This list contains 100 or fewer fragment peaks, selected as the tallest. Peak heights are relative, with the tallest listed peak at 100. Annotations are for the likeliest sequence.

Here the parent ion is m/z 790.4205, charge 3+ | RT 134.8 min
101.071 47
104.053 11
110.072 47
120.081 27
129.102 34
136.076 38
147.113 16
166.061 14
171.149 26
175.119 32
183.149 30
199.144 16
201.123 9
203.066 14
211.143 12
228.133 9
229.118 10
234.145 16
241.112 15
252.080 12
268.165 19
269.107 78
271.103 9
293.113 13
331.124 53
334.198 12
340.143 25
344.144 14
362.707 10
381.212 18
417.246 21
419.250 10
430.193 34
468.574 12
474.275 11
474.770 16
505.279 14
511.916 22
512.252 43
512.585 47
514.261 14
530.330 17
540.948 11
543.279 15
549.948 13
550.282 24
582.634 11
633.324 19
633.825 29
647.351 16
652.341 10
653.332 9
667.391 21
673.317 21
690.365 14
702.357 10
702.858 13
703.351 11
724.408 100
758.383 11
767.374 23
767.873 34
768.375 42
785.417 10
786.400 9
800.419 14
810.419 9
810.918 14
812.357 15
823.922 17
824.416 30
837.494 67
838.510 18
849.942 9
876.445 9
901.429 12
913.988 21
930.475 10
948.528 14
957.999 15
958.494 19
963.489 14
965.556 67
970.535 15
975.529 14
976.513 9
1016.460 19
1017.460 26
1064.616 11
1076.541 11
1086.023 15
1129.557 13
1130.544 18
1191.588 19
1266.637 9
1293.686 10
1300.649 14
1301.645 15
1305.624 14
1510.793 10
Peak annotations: y1 = 175.119, y3 = 417.246, y4 = 530.330, y5 = 667.391, y5^2 = 334.198, y6 = 724.408, y6^2 = 362.707, y7 = 837.494, y7^2 = 419.250, y8 = 965.556, y9 = 1064.616, y11 = 1293.686, y11^2 = 647.351, y13^2 = 785.417, y14^2 = 849.942, y15^2 = 913.988, y16^2 = 970.535, b2 = 203.066, b3 = 331.124, b4 = 430.193, b5 = 543.279, b7 = 800.419, b8 = 963.489, b9 = 1076.541, b10 = 1191.588, b11 = 1305.624, b11^2 = 653.332, b12^2 = 702.858, y8-NH3 = 948.528, y8-H2O^2 = 474.275, y8-NH3^2 = 474.770, b13-NH3^2 = 758.383, Imm-Q = 101.071, Imm-H = 110.072, Imm-Y = 136.076
Best candidate: SDQVLKEYLDNVQLGHILER
Estimated confidence: 0.99
Competing matches: nothing close
Theoretical neutral mass: 2368.2387 Da
Mass error: +0.4 ppm
From protein: ATP-binding cassette sub-family D member 3 (Abcd3, P55096)
Species: Mus musculus
Specificity: one end was not made by the enzyme
Order not shown by the fragments: S1-D2, L18-E19

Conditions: organism=Mus musculus. The sample: genotype: wild type; material: kidney; extract: integral membrane fraction (carbonate-extracted); time: adult. Proteins were cut into peptides with trypsin.